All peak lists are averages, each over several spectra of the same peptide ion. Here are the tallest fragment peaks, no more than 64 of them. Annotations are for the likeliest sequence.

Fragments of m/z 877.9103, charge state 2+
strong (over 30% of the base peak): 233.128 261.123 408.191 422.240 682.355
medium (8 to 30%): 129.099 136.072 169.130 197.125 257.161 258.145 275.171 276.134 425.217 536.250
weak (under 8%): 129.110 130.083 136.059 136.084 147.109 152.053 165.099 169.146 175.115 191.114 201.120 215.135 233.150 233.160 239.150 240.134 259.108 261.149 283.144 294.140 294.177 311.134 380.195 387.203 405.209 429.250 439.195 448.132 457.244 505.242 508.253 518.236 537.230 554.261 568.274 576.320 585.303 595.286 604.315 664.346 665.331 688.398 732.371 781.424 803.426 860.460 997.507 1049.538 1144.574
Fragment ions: 688.398 [y6], 803.426 [y7], 997.507 [y9], 1144.574 [y10]
Peptide matches:
- AFYDNFGHDEVLATR (90%)
Chemical formula: C79H111N21O25
Monoisotopic mass: 1753.8060 Da
Share of listed intensity explained: 2%
Cleavages seen: 4 of 14
Order not shown by the fragments: A1-N5, G7-H8, E10-R15

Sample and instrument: The biological material was derived from Escherichia coli. Fragmentation | HCD.